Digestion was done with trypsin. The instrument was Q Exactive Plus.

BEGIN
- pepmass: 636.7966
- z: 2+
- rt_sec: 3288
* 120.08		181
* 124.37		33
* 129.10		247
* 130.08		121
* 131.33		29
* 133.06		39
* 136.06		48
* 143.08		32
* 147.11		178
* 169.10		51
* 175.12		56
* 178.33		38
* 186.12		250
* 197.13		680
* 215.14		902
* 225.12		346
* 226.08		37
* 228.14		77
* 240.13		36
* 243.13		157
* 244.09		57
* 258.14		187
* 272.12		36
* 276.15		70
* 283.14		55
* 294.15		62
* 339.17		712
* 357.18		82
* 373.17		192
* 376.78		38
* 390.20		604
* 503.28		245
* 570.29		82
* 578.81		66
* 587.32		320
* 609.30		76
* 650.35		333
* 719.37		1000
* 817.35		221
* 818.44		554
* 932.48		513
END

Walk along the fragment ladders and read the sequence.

The precursor has m/z 636.7966 and charge 2+, which gives a neutral mass of 1271.579 Da.

y series, read from the C-terminus, starting from water plus a proton (19.018):
y1 147.11: +128.09 = K
y2 276.15: +129.04 = E
y3 390.20: +114.05 = N
y4 503.28: +113.08 = L/I
y5 650.35: +147.07 = F
y6 817.35: +167.00 = S(+79.97)
Remaining mass between the last y ion and MH+: 455.24 = an open gap

b-ion ladder, read starting at the N-terminus, from a single proton (1.007):
b2 243.13: +242.12 = maybe E + L/I, or K + N; order not shown
b3 357.18: +114.05 = N

Between the cleavages of b 357.18 and y 817.35, by the precursor mass: 99.06 = V

From these steps alone: <gap 242.12>NVS(ph)FLNEK. Any L could be I.

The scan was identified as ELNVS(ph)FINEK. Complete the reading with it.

242.12 = EL (calculated 242.127)
Calculated mass 1271.580 Da; observed 1271.579 Da.

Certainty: very strong, 99%
What each peak is:
- 719.37: y6-H3PO4
- 215.14: a2
- 339.17: b3-H2O
- 390.20: y3
- 818.44: y7-H3PO4
- 932.48: y8-H3PO4
- 225.12: b2-H2O
- 650.35: y5
- 129.10: y1-H2O
- 503.28: y4
- 817.35: y6
- 373.17: y3-NH3
- 258.14: y2-H2O
- 120.08: imm. F
- 147.11: y1
- 243.13: b2
- 130.08: y1-NH3
- 357.18: b3
- 228.14: int LN
- 276.15: y2
- 244.09: int NE
- 226.08: int NE-H2O